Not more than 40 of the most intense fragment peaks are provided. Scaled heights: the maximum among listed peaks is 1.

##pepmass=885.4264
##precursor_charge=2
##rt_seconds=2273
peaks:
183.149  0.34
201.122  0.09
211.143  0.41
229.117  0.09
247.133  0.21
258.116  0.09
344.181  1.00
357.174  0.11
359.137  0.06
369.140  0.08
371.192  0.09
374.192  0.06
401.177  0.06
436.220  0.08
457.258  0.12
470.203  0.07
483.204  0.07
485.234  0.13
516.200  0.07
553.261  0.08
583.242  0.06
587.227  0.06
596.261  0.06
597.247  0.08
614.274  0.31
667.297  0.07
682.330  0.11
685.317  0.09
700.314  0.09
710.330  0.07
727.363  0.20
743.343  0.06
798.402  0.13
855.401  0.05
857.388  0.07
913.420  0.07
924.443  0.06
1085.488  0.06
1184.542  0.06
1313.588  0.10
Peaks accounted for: y2 +LD at 247.133, y3 +P at 344.181, y4 +I at 457.258, b2 +DL at 229.117, b3 +Q at 357.174, b4 +Q at 485.234, b5 +E at 614.274, b6 +I at 727.363, b7 +A at 798.402, b8 +D at 913.420, b10 +GD at 1085.488, b11 +V at 1184.542, b12 +E at 1313.588, b5-H2O at 596.261, b5-NH3 at 597.247, b6-NH3 at 710.330, a2 at 201.122, int IP-CO at 183.149, int IP at 211.143, int QEI at 371.192
Best hit: DLQQEIADGDVEIPLD
Reliability: very strong, 99%
Next best: -
Mods: none
Formula: C75H120N18O31
Theoretical neutral mass: 1768.8367 Da
Observed mass: 1768.838 Da
Residues whose order the peaks leave open: D1-L2, G9-D10, L15-D16

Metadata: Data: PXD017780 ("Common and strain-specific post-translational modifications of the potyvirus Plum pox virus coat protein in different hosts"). Sample details: material: purified virions; extract: phosphopeptide enrichment (IMAC). The digesting enzyme was trypsin. Instrument for these spectra: TripleTOF 5600.